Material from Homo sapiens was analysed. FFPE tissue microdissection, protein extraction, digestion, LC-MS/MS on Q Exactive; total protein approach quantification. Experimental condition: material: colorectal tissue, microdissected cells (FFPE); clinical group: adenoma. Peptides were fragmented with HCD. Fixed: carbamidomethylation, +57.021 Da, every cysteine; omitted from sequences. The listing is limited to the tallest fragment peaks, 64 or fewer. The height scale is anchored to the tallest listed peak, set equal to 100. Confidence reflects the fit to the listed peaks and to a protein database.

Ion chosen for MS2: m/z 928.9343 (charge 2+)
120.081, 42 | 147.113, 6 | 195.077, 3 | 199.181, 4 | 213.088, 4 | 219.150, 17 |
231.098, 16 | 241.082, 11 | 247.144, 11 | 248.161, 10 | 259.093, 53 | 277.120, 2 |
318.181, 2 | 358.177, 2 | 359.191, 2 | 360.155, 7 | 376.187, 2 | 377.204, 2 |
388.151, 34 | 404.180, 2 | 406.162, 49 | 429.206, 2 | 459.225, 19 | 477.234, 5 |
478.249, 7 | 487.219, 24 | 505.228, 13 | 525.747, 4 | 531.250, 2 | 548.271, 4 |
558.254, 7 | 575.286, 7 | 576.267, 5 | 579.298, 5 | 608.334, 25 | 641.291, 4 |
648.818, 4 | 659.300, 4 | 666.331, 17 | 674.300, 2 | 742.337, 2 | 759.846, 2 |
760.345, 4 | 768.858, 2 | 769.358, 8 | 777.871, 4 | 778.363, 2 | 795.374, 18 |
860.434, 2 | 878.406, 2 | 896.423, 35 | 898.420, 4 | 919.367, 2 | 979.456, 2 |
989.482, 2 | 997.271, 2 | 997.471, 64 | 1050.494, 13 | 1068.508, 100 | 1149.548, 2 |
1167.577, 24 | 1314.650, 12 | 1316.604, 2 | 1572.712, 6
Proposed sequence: [Acetyl]-GGKEEFVATTESTTETK (0.75); alternatively GGK[Acetyl]EEFVATTESTTETK (0.10)
The peaks do not settle the modification site.
Organism: Homo sapiens
Ions assigned under the best match:
120.081, 42 "F immonium" | 147.113, 6 "y(1)" | 195.077, 3 "?" | 199.181, 4 "?" | 213.088, 4 "internal TE-H2O" | 219.150, 17 "internal FV-CO" |
231.098, 16 "internal TE" | 241.082, 11 "internal EE-H2O" | 247.144, 11 "internal FV" | 248.161, 10 "y(2)" | 259.093, 53 "internal EE" | 277.120, 2 "internal EF" |
318.181, 2 "internal FVA" | 358.177, 2 "internal EFV-H2O" | 359.191, 2 "y(3)-H2O" | 360.155, 7 "?" | 376.187, 2 "internal EFV" | 377.204, 2 "y(3)" |
388.151, 34 "internal EEF-H2O" | 404.180, 2 "?" | 406.162, 49 "internal EEF" | 429.206, 2 "?" | 459.225, 19 "?" | 477.234, 5 "?" |
478.249, 7 "y(4)" | 487.219, 24 "?" | 505.228, 13 "internal EEFV" | 525.747, 4 "y(10)-H2O 2+" | 531.250, 2 "?" | 548.271, 4 "?" |
558.254, 7 "?" | 575.286, 7 "y(11)-H2O 2+" | 576.267, 5 "?" | 579.298, 5 "y(5)" | 608.334, 25 "?" | 641.291, 4 "?" |
648.818, 4 "y(12)-H2O 2+" | 659.300, 4 "?" | 666.331, 17 "y(6)" | 674.300, 2 "?" | 742.337, 2 "?" | 759.846, 2 "?" |
760.345, 4 "?" | 768.858, 2 "?" | 769.358, 8 "?" | 777.871, 4 "y(14)-H2O 2+" | 778.363, 2 "y(14)-NH3 2+" | 795.374, 18 "y(7)" |
860.434, 2 "?" | 878.406, 2 "y(8)-H2O" | 896.423, 35 "y(8)" | 898.420, 4 "?" | 919.367, 2 "?" | 979.456, 2 "y(9)-H2O" |
989.482, 2 "?" | 997.271, 2 "?" | 997.471, 64 "y(9)" | 1050.494, 13 "y(10)-H2O" | 1068.508, 100 "y(10)" | 1149.548, 2 "?" |
1167.577, 24 "y(11)" | 1314.650, 12 "y(12)" | 1316.604, 2 "?" | 1572.712, 6 "?"